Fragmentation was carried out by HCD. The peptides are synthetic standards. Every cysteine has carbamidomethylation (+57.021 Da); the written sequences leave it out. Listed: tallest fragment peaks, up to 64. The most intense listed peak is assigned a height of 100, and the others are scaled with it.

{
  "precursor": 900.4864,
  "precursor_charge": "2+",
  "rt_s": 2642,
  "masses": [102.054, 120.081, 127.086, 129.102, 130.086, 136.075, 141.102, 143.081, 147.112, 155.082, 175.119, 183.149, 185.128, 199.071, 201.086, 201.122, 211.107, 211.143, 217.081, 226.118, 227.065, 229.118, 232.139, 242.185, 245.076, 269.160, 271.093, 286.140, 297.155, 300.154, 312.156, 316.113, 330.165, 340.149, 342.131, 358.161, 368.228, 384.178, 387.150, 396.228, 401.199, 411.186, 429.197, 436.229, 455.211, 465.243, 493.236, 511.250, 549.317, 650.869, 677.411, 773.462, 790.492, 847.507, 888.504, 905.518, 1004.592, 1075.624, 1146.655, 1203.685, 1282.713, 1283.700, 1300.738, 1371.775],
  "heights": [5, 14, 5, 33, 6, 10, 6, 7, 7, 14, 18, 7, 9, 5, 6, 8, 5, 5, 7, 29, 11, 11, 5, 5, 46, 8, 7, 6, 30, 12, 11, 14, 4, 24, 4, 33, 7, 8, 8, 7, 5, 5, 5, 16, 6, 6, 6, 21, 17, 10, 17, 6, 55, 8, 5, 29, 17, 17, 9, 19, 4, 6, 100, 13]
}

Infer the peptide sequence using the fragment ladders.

In neutral form, the 2+ precursor at m/z 900.4864 has a mass of 1798.958 Da.

y ladder, read from the C-terminal end, beginning with water plus a proton (19.018):
y1 175.119: +156.101 = R
y2 232.139: +57.020 = G
y4 436.229: +204.090 = a mass that would fit F + G
y5 549.317: +113.088 = L/I
y6 677.411: +128.094 = K
y7 790.492: +113.081 = L/I
y8 905.518: +115.026 = D
y9 1004.592: +99.074 = V
y10 1075.624: +71.032 = A
y11 1146.655: +71.031 = A
y12 1203.685: +57.030 = G
y13 1300.738: +97.053 = P
y14 1371.775: +71.037 = A
Spacing between the final y ion and MH+: 428.19 = an open gap

Beginning at a proton (1.007), read the b ions from the N-terminus:
b2 245.076: +244.069 = a mass that would fit D + E, or M(+15.99) + P
b3 358.161: +113.085 = L/I
b4 429.197: +71.036 = A

Reading, N- to C-terminus: {244.069}LAAPGAAVDLKL{204.090}GR (unresolved stretches are given as masses). Mass does not tell L from I, so L stands for either.

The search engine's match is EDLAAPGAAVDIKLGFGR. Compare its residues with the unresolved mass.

244.069 Da is ED, whose residues add up to 244.070.
204.090 Da is GF, whose residues add up to 204.090.
Peptide mass: 1798.958 Da (calculated).

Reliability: 0.99
Explained peaks:
y1	175.119
y2	232.139
y4	436.229
y5	549.317
y6	677.411
y7	790.492
y8	905.518
y9	1004.592
y10	1075.624
y11	1146.655
y12	1203.685
y13	1300.738
y13(2+)	650.869
y14	1371.775
b2	245.076
b3	358.161
b4	429.197
y7-17	773.462
y13-18	1282.713
y13-17	1283.700
b2-18	227.065
b3-18	340.149
b4-18	411.186
a1	102.054
a2	217.081
a3	330.165
int(PG-28)	127.086
int(AA)	143.081
int(PG)	155.082
int(LA)	185.128
int(DL-28)	201.122
int(APG)	226.118
int(DL)	229.118
int(IK)	242.185
int(AVD)	286.140
int(AAPG)	297.155
int(DLA)	300.154
int(PGAAVD)	511.250
imm(F)	120.081